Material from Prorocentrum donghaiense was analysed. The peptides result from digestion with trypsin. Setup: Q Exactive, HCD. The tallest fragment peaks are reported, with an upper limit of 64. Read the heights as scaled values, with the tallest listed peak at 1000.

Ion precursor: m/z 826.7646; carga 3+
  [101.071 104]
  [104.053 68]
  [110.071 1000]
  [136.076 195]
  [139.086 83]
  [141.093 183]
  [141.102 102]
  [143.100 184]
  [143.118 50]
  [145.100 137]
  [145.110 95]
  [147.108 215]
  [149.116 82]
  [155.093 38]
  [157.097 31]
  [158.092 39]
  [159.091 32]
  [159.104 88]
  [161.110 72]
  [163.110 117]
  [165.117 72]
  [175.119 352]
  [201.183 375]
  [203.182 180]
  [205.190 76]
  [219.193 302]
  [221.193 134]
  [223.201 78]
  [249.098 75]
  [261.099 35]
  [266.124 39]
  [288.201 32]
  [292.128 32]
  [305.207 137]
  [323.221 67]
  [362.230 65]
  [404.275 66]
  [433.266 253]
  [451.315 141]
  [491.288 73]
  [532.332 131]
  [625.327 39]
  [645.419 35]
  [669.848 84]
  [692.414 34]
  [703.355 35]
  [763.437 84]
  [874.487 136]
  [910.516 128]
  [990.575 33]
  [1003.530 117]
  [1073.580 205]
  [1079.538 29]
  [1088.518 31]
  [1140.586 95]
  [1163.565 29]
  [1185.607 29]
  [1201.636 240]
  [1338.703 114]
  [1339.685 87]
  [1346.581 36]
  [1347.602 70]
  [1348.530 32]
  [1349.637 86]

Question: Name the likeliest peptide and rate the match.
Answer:
1) [iTRAQ8plex]-QVLNDEHHQYFAYQILR (prob. 0.99)

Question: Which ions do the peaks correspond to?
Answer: 175.119 -> y(1)+ | 288.201 -> y(2)+ | 692.414 -> y(5)+ | 763.437 -> y(6)+ | 910.516 -> y(7)+ | 1073.580 -> y(8)+ | 1201.636 -> y(9)+ | 1338.703 -> y(10)+ | 669.848 -> y(10)++ | 433.266 -> b(1)+ | 532.332 -> b(2)+ | 645.419 -> b(3)+ | 874.487 -> b(5)+ | 1003.530 -> b(6)+ | 1140.586 -> b(7)+ | 703.355 -> b(9)++ | 158.092 -> y(1)-NH3+ | 266.124 -> internal-HQ | 292.128 -> internal-QY | 101.071 -> immonium Q | 110.071 -> immonium H | 136.076 -> immonium Y

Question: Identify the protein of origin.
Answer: Protein kinase domain-containing protein (PCOR1329_LOCUS75577, A0ABN9XCR8, Prorocentrum cordatum), residues 31 to 47.

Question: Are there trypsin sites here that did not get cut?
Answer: Count: 0.